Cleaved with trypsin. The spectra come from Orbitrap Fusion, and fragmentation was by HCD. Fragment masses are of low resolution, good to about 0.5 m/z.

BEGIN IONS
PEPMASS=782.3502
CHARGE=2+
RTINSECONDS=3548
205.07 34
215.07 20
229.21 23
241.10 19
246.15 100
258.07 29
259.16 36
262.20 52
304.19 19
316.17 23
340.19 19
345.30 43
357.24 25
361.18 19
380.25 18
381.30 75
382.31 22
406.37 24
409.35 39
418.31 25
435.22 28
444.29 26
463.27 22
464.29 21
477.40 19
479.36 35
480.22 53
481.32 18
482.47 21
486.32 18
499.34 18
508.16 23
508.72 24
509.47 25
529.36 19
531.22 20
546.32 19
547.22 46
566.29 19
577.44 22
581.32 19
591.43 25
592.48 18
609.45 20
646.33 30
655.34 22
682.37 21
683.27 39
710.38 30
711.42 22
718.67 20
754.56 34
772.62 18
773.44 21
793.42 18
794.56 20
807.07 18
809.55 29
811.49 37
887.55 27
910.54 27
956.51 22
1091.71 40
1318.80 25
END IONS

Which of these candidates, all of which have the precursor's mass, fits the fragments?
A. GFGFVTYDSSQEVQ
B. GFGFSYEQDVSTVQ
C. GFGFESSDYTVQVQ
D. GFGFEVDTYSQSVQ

A; GFGFVTYDSSQEVQ.

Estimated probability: 99%
Interpreted peaks: [(205.07, "b2"), (229.21, "y2-NH3"), (246.15, "y2"), (262.20, "b3"), (357.24, "y3-H2O"), (381.30, "a4"), (409.35, "b4"), (486.32, "y4-NH3"), (508.16, "b5"), (581.32, "a6"), (591.43, "b6-H2O"), (609.45, "b6"), (754.56, "b7-H2O"), (772.62, "b7"), (773.44, "p-H2O 2+"), (887.55, "b8"), (956.51, "b9-H2O"), (1318.80, "b12")]